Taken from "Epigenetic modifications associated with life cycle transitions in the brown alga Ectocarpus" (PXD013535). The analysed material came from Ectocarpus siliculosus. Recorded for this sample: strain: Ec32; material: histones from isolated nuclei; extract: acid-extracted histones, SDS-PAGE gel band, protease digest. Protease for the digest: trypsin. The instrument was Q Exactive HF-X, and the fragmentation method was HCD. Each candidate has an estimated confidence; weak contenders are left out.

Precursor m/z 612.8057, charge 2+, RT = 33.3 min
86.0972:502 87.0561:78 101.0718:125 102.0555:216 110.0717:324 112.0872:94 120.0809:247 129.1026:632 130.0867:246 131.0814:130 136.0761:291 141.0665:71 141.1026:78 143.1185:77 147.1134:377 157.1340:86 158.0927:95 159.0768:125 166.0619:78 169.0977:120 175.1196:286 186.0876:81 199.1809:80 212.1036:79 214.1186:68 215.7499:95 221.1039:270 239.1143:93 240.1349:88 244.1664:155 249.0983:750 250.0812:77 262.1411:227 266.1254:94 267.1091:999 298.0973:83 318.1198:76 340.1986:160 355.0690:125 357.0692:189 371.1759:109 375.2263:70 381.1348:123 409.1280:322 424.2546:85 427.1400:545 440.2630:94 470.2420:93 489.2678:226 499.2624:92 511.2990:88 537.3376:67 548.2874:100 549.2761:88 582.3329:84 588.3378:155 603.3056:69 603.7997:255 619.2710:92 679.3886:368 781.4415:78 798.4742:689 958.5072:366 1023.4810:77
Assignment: EHC[+57.0215]PIVNLDK (high, 99%)
Chemical formula: C52H85N15O17S; Calculated monoisotopic mass: 1223.5969 Da; Intensity explained: 63%; Bonds covered: 8 of 9; Source protein: Large ribosomal subunit protein uL15/eL18 domain-containing protein (Esi_0032_0042, D7FX12); Position in protein: 68-77; Residues whose order the peaks leave open: P4-I5
Peak assignments: 267.1091: b2, 249.0983: b2-18, 798.4742: y7, 129.1026: y1-18, 427.1400: b3, 86.0972: imm L/I, 147.1134: y1, 958.5072: y8, 110.0717: imm H, 409.1280: b3-18, 603.7997: parent-18^2+, 130.0867: y1-17, 262.1411: y2, 489.2678: y4, 102.0555: a1, 588.3378: y5, 371.1759: internal C[+57.0215]PI, 548.2874: y9^2+, 239.1143: a2, 470.2420: internal C[+57.0215]PIV, 619.2710: b5-18, 424.2546: internal PIVN, 298.0973: internal HC[+57.0215], 87.0561: imm N, 781.4415: y7-17, 375.2263: y3, 214.1186: internal VN, 537.3376: internal PIVNL